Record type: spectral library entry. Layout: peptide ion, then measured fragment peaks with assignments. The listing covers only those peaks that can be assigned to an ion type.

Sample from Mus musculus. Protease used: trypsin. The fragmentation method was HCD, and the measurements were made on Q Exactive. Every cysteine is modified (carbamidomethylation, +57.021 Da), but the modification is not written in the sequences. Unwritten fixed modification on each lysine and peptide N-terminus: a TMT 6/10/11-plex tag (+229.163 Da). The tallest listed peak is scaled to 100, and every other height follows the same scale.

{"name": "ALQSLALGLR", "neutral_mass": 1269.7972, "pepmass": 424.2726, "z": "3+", "peaks": [[101.071, 17, "imm. Q"], [112.087, 6, "imm. R-NH3"], [143.118, 19, "internal-LG-CO"], [157.133, 23, "internal-LA-CO"], [158.092, 27, "y1-NH3"], [171.113, 12, "internal-LG"], [173.128, 13, "internal-SL-CO"], [175.119, 61, "y1"], [185.128, 12, "internal-LA"], [201.123, 8, "internal-SL"], [230.170, 18, "whole tag"], [242.150, 14, "internal-LQ"], [271.176, 12, "y2-NH3"], [272.160, 3, "internal-SLA"], [273.212, 12, "a1"], [288.202, 5, "y2"], [301.207, 61, "b1"], [328.197, 22, "y3-NH3"], [345.224, 60, "y3"], [386.296, 14, "a2"], [414.291, 80, "b2"], [441.281, 11, "y4-NH3"], [458.309, 55, "y4"], [512.318, 6, "y5-NH3"], [514.354, 9, "a3"], [529.345, 100, "y5"], [542.349, 66, "b3"], [601.386, 16, "a4"], [611.371, 47, "b4-H2O"], [612.357, 6, "b4-NH3"], [629.381, 65, "b4"], [642.429, 12, "y6"], [714.469, 4, "a5"], [724.454, 4, "b5-H2O"], [729.461, 17, "y7"], [742.465, 10, "b5"], [813.502, 5, "b6"]]}
Assignment confidence: very high, 99%

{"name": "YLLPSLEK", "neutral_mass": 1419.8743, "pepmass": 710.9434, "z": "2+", "peaks": [[136.075, 3, "imm. Y"], [185.092, 3, "internal-PS"], [211.143, 2, "internal-LP"], [230.170, 100, "whole tag"], [243.133, 1, "internal-LE"], [280.165, 3, "internal-LPS-H2O"], [298.175, 4, "internal-LPS"], [365.238, 24, "a1"], [376.275, 37, "y1"], [393.232, 77, "b1"], [401.747, 2, "y5++"], [427.217, 3, "internal-PSLE"], [478.322, 18, "a2"], [487.306, 5, "y2-H2O"], [505.315, 15, "y2"], [506.317, 91, "b2"], [591.405, 12, "a3"], [618.401, 11, "y3"], [619.400, 52, "b3"], [705.433, 10, "y4"], [784.471, 4, "y5-H2O"], [802.485, 96, "y5"], [915.569, 18, "y6"], [1028.652, 10, "y7"], [1045.610, 3, "b7"]]}
Assignment confidence: very high, 99%

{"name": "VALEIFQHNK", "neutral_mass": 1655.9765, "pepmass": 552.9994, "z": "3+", "peaks": [[101.071, 14, "imm. Q"], [102.055, 8, "imm. E"], [110.071, 67, "imm. H"], [120.081, 80, "imm. F"], [157.133, 2, "internal-AL-CO"], [185.128, 2, "internal-AL"], [215.138, 1, "internal-LE-CO"], [230.170, 46, "whole tag"], [243.133, 2, "internal-LE"], [252.109, 6, "internal-HN"], [276.134, 3, "internal-FQ"], [301.243, 7, "a1"], [305.678, 2, "y3-NH3++"], [314.171, 3, "internal-ALE"], [314.191, 21, "y3++"], [329.238, 15, "b1"], [369.707, 8, "y4-NH3++"], [372.280, 2, "a2"], [376.275, 29, "y1"], [400.275, 23, "b2"], [451.755, 2, "y5++"], [473.291, 9, "y2-NH3"], [485.364, 3, "a3"], [490.318, 61, "y2"], [513.359, 28, "b3"], [547.321, 2, "precursor-NH3+++"], [610.351, 2, "y3-NH3"], [614.407, 11, "a4"], [627.376, 29, "y3"], [642.401, 100, "b4"], [727.490, 6, "a5"], [737.421, 2, "y4-H2O"], [738.408, 9, "y4-NH3"], [755.486, 41, "b5"], [1030.614, 5, "b7"]]}
Assignment confidence: very high, 99%